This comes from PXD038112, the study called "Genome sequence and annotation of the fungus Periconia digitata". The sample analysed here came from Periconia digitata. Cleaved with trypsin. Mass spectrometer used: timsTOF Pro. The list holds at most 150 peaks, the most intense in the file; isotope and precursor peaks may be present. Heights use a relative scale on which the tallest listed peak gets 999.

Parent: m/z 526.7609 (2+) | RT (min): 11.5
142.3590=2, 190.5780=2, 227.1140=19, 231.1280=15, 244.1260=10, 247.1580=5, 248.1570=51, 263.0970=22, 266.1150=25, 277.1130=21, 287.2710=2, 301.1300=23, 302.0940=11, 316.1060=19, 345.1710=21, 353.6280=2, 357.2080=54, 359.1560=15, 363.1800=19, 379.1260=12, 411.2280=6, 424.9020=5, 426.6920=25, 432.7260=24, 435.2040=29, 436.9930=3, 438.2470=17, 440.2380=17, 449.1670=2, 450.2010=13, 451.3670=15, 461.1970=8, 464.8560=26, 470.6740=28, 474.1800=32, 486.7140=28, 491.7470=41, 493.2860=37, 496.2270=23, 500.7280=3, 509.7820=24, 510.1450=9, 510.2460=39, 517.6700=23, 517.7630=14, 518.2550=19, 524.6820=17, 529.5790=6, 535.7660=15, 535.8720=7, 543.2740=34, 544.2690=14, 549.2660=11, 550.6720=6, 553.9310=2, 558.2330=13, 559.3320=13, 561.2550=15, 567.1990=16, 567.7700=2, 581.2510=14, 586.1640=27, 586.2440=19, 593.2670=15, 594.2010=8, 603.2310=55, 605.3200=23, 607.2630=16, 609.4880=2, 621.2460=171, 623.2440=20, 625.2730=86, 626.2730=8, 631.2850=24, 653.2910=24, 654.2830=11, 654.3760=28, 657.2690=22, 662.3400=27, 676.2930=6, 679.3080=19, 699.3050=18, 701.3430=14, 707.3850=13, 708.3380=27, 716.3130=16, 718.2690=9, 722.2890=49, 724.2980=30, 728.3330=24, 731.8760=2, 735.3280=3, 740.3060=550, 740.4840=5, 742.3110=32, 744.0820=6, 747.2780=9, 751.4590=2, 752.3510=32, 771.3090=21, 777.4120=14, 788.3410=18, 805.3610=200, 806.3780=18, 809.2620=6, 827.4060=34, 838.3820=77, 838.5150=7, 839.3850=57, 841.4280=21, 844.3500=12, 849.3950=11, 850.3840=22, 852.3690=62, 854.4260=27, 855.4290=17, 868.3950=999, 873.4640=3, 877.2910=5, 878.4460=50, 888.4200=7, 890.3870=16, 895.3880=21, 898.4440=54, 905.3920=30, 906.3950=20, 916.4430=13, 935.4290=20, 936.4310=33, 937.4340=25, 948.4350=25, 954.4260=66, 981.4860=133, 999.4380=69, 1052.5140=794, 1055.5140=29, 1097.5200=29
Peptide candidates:
  ALKDDFDTK [secure, 99%]
Molecular formula: C46H73N11O17
Calculated monoisotopic mass: 1051.5186 Da
Precursor error: -10.8 ppm
Intensity explained: 57%
Bond coverage: 7 of 8
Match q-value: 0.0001
From protein: DEAD/DEAH box helicase (PDIGIT_LOCUS3106, A0A9W4U756)
Species: Periconia digitata
Annotated peaks:
y2-NH3	231.1280
internal-KD	244.1260
y2	248.1570
internal-DF	263.0970
y3-H2O	345.1710
internal-LKD	357.2080
y3	363.1800
y4	510.2460
prec-H2O^2+	517.7630
prec-NH3^2+	518.2550
b5	543.2740
y5-H2O	607.2630
y5	625.2730
y5 M+1	626.2730
y6-H2O	722.2890
y6	740.3060
b7-NH3	788.3410
b7	805.3610
y7-H2O	850.3840
y7	868.3950
y8	981.4860
prec	1052.5140